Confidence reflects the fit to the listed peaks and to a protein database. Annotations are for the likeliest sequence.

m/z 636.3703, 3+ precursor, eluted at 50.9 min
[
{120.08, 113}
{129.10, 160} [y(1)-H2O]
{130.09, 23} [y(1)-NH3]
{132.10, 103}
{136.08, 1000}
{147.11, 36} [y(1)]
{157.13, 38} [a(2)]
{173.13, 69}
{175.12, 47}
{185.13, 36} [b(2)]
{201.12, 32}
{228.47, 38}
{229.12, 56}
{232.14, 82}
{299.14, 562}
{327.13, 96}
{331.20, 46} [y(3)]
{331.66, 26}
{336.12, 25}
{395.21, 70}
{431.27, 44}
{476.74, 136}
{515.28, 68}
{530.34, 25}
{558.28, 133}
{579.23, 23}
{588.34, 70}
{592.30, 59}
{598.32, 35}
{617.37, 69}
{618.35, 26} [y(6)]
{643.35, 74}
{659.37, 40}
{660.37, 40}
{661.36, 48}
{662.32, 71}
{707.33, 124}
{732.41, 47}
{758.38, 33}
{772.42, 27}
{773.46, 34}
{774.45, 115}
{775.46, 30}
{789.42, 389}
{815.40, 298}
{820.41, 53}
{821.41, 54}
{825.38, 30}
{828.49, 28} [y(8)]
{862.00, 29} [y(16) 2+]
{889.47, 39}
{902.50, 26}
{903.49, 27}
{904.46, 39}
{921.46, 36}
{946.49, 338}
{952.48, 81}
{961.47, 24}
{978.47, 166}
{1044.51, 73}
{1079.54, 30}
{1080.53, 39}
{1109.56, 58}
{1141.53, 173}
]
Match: LAALKRPDDVPLSLSPSK, 0.90
Calculated mass: 1906.0888 Da
Share of listed intensity explained: 7%
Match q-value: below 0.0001
Protein match: Leucine-rich repeat and WD repeat-containing protein 1 (LRWD1, Q9UFC0)
Precursor neutral mass: 1906.089 Da
Likely co-fragmented peptide: KGTDIM(ox)YTGTLDCWRK/3 at m/z 635.31, with 515.28: b(5) | 592.30: y(4) | 662.32: b(6) | 707.33: y(5) | 820.41: y(6) | 825.38: b(7) | 921.46: y(7) | 1079.54: y(9)

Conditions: organism=Homo sapiens. Sample conditions: strain: HEK-293T; material: nuclear extract; extract: mNeonGreen-Trap immunoprecipitation. The protein sample was treated with trypsin for digestion. These are HCD spectra acquired on Orbitrap Exploris 480.